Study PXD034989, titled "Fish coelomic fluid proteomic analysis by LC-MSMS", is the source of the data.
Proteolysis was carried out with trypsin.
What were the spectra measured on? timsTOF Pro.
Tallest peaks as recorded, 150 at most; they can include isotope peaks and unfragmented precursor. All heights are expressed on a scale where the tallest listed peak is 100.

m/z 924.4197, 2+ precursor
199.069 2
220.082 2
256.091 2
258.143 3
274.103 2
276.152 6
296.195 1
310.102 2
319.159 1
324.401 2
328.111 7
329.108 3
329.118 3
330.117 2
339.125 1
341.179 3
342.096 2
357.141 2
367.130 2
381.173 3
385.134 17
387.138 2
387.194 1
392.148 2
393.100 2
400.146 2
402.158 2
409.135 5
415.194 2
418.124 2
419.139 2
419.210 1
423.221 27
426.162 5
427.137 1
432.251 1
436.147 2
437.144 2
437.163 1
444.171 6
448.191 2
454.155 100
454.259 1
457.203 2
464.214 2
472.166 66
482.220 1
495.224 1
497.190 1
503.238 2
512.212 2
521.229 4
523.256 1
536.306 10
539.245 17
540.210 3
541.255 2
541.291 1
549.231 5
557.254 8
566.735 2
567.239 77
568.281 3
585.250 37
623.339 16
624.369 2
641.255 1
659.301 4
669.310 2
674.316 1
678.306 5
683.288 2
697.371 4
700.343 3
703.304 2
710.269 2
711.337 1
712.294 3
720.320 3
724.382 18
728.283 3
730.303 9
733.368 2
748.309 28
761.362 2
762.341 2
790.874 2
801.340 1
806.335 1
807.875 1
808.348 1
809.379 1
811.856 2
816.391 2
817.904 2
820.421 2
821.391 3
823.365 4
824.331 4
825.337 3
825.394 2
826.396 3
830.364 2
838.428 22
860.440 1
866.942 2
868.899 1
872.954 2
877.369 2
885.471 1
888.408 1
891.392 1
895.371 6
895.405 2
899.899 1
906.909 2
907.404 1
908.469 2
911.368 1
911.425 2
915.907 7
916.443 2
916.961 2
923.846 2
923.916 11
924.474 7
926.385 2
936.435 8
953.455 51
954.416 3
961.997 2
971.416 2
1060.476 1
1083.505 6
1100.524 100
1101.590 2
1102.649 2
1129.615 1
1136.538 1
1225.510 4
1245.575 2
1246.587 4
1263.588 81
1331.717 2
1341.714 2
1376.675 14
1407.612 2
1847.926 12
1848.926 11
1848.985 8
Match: (pyro)-QSEGSLYFDNTSLFEK (very strong)
Modifications: cyclisation to pyroglutamate on the N-terminus
Formula: C83H118N18O30
Calculated monoisotopic mass: 1846.8261 Da
Error: -0.7 ppm
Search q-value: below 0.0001
Neutral mass: 1846.825 Da
Annotated peaks: 276.152 y2; 423.221 y3; 536.306 y4; 623.339 y5; 724.382 y6; 838.428 y7; 953.455 y8; 1100.524 y9; 1263.588 y10; 1376.675 y11; 825.394 y14^2; 868.899 y15^2; 199.069 b2; 328.111 b3; 385.134 b4; 472.166 b5; 585.250 b6; 748.309 b7; 895.371 b8; 1225.510 b11; 258.143 y2-H2O; 820.421 y7-H2O; 821.391 y7-NH3; 936.435 y8-NH3; 1083.505 y9-NH3; 1245.575 y10-H2O; 1246.587 y10-NH3; 816.391 y14-H2O^2; 310.102 b3-H2O; 367.130 b4-H2O; 454.155 b5-H2O; 567.239 b6-H2O; 730.303 b7-H2O; 877.369 b8-H2O; 1407.612 b13-H2O; 357.141 a4; 444.171 a5; 557.254 a6; 720.320 a7; 915.907 p-NH3^2; 256.091 int(SEG-H2O); 274.103 int(SEG); 426.162 int(YFD); 539.245 int(LYFD); 540.210 int(YFDN)